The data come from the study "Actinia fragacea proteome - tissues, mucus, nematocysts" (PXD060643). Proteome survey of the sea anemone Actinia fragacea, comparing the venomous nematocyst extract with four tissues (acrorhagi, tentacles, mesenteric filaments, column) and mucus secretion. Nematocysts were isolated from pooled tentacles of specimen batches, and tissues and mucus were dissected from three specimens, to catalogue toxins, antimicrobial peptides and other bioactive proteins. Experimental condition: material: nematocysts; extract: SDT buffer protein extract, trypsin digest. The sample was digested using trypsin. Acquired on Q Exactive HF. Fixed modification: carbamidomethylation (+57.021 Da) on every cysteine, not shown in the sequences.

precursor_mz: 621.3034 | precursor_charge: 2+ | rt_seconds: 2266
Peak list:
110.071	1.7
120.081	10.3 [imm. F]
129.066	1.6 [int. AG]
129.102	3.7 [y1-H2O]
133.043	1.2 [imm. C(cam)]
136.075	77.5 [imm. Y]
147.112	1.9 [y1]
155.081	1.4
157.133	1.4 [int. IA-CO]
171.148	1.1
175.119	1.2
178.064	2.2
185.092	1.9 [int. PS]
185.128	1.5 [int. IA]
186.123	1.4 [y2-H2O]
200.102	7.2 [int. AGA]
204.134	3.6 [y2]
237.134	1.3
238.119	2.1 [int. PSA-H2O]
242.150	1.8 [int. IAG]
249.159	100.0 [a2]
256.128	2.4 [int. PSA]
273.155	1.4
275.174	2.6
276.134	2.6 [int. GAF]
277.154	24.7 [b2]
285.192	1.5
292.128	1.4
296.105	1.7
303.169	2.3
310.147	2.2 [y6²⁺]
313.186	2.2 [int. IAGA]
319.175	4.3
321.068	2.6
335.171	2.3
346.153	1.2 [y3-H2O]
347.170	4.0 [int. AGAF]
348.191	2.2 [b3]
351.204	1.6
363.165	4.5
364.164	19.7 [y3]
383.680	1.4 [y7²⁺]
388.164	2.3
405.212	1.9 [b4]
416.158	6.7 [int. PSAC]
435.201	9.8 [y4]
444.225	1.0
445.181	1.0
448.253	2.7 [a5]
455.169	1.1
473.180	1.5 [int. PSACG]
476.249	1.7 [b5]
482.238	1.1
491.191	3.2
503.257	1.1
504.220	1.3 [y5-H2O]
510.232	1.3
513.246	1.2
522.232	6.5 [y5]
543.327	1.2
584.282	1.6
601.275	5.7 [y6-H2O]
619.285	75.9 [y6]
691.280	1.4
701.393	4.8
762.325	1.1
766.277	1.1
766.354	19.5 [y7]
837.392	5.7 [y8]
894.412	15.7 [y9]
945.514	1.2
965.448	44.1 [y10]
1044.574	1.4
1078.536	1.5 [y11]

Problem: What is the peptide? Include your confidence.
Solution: {"YIAGAFPSACGK": "99%"}

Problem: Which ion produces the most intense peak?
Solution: That's a2 at m/z 249.159, in other words the first 2 residues (YI), charge 1+, minus CO.

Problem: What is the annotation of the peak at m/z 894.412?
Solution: m/z 894.412 = y9; the last 9 residues (GAFPSACGK), charge 1+.

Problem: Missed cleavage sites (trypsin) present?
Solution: None present.